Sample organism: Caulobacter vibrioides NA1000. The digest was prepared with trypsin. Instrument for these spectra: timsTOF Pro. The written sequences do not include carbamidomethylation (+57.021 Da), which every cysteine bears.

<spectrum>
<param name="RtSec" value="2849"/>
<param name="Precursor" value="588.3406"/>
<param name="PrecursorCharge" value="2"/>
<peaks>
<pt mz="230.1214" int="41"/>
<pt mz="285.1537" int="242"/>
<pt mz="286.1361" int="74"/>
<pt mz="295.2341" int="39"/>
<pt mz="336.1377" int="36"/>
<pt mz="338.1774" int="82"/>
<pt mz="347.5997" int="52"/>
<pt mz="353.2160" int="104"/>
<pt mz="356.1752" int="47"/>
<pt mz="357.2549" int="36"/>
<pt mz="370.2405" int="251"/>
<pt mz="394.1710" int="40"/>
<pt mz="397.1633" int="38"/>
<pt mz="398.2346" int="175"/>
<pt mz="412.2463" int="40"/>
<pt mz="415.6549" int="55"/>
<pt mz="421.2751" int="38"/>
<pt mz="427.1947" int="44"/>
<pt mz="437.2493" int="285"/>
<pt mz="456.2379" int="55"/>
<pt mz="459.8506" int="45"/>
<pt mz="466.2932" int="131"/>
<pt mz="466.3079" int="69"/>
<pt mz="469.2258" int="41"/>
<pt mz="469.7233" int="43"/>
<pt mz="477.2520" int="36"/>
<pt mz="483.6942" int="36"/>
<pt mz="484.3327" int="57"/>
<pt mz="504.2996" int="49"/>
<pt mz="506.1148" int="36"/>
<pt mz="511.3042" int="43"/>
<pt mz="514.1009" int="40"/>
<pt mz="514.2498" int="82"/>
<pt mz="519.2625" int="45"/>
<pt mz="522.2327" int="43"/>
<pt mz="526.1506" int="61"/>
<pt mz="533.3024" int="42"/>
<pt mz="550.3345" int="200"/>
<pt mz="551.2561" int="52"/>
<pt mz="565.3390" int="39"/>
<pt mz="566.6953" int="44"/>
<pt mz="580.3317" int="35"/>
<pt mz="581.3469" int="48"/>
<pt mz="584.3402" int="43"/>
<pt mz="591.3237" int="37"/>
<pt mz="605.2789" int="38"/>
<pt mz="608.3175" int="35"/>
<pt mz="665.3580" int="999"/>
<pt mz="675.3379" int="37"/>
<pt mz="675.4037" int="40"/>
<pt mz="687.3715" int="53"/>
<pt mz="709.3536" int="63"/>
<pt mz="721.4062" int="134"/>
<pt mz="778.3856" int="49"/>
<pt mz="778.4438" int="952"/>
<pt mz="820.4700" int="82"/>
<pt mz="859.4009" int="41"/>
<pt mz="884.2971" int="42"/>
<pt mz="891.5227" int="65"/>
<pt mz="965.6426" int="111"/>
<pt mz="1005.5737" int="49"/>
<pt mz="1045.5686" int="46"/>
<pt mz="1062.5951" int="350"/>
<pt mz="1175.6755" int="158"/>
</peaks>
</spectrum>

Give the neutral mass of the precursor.
The calculation (m/z − 1.00728) × 2 returns 1174.667 Da.

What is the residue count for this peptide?
Length: 10 residues.

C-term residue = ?
Arginine, written R.

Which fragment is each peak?
y2 = 338.1774 | y3 = 437.2493 | y4 = 550.3345 | y5 = 665.3580 | y6 = 778.4438 | y7 = 891.5227 | y8 = 1005.5737 | y9 = 1062.5951 | b3 = 285.1537 | b4 = 398.2346 | y4-NH3 = 533.3024 | y9-NH3 = 1045.5686 | a4 = 370.2405 | precursor = 1175.6755

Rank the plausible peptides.
IGNLIDIVYR (0.99)

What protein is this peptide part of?
DNA-directed RNA polymerase subunit beta' (rpoC, Q9AAU1), residues 601 to 610.

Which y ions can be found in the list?
y2, y3, y4, y5, y6, y7, y8 and y9.

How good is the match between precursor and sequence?
With a calculated m/z of 588.3428, the error comes to -3.7 ppm.

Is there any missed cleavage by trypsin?
Count: 0.